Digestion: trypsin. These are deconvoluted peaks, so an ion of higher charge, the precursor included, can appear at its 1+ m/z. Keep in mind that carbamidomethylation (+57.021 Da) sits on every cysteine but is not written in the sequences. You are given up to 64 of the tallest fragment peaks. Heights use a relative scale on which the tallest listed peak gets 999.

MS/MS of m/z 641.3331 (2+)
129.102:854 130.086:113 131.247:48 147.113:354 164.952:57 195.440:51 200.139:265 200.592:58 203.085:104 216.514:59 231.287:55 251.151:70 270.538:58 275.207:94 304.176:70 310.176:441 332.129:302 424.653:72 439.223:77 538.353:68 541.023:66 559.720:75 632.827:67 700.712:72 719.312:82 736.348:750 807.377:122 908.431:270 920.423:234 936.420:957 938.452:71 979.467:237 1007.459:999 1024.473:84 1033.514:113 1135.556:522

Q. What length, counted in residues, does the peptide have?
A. Residues: 11.

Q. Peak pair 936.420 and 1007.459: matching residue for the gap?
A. The difference is 71.039, which corresponds to alanine (A), residue mass 71.037.

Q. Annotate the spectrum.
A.
m/z 129.102: y1-H2O
m/z 130.086: y1-NH3
m/z 147.113: y1
m/z 200.139: internal AK
m/z 275.207: y2
m/z 304.176: b2
m/z 632.827: parent-NH3++
m/z 719.312: b6-NH3
m/z 736.348: b6
m/z 807.377: b7
m/z 908.431: a8
m/z 936.420: b8
m/z 979.467: a9
m/z 1007.459: b9
m/z 1135.556: b10

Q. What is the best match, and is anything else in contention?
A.
  RFPGYDAEAKK (prob. 0.99)

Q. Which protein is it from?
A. Large ribosomal subunit protein uL18 (LOC118262797, A0A2H1W0H4, Spodoptera frugiperda), residues 179 to 189; the same sequence is also encoded elsewhere (other genes: 1).

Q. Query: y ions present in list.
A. y1 and y2.

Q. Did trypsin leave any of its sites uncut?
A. No cut occurred after R1 and K10, so the count is 2.